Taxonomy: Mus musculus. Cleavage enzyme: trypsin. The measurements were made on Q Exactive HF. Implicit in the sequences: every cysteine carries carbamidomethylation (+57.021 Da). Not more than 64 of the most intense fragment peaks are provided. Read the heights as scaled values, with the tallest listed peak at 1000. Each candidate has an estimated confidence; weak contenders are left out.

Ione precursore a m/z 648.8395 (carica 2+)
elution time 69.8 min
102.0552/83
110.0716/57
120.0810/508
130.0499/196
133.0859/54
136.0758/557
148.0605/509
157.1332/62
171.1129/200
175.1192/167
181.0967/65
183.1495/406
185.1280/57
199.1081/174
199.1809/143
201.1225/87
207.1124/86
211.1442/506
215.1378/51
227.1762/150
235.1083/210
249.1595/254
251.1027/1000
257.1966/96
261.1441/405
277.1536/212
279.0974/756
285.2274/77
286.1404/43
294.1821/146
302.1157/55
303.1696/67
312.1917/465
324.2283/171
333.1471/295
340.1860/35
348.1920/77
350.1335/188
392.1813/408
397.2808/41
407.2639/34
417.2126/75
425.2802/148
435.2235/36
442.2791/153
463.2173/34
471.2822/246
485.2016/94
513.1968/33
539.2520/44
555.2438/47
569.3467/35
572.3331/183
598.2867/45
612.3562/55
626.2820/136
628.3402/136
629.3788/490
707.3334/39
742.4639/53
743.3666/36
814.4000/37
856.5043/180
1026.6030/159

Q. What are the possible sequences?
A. DYIYAVTPLLE
Estimated probability: 0.99

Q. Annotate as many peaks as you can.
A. 251.1027 (a2), 279.0974 (b2), 136.0758 (immonium Y), 148.0605 (y1), 312.1917 (internal TPL), 392.1813 (b3), 261.1441 (y2), 471.2822 (y4), 130.0499 (y1-H2O), 572.3331 (y5), 324.2283 (internal PLL), 294.1821 (internal TPL-H2O), 626.2820 (b5), 102.0552 (immonium E), 348.1920 (internal IYA), 555.2438 (b4), 598.2867 (a5), 707.3334 (b6-H2O), 435.2235 (internal YAVT)

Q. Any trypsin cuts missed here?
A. Missed cleavages: none.